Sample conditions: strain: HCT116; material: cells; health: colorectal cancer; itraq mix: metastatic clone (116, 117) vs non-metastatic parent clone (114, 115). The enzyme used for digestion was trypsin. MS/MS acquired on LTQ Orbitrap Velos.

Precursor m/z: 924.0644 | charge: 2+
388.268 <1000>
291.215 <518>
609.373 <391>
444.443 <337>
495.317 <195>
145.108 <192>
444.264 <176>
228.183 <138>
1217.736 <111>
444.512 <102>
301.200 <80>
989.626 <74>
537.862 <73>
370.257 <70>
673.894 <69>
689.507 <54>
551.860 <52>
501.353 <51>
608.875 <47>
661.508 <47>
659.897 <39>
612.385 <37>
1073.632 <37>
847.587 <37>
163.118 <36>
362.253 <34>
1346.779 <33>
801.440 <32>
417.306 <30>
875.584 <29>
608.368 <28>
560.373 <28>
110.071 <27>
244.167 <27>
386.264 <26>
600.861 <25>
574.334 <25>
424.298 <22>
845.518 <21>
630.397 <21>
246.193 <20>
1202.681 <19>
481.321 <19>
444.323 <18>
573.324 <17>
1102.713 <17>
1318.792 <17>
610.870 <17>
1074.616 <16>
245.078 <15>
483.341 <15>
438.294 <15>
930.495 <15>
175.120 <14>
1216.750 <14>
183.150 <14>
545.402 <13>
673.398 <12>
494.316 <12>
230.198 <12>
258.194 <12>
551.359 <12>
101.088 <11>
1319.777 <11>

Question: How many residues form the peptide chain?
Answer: Residue count: 10.

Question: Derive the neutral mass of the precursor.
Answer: 1846.114 Da, where the mass equals 2 times (m/z − 1.00728).

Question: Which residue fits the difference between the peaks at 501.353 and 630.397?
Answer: Gap: 129.044 | Match: glutamate (E) | Residue mass: 129.043

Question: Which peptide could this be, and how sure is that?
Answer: (itraq4)-K(itraq4)K(itraq4)WNLDELPK(itraq4)
Conf.: 0.99
Alternatives: nothing close

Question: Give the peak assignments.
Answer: 145.108 (whole tag) | 245.078 (internal DE) | 291.215 (y1) | 370.257 (y2-H2O) | 388.268 (y2) | 417.306 (b1) | 483.341 (y3-H2O) | 501.353 (y3) | 551.860 (b5 2+) | 573.324 (internal K(itraq4)WN) | 600.861 (b6-NH3 2+) | 609.373 (b6 2+) | 612.385 (y4-H2O) | 630.397 (y4) | 661.508 (a2) | 673.894 (b7 2+) | 689.507 (b2) | 847.587 (a3) | 875.584 (b3) | 989.626 (b4) | 1102.713 (b5) | 1217.736 (b6) | 1318.792 (a7) | 1346.779 (b7)

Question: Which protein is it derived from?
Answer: Probable ATP-dependent RNA helicase DDX5 (DDX5, P17844), residues 44 to 53.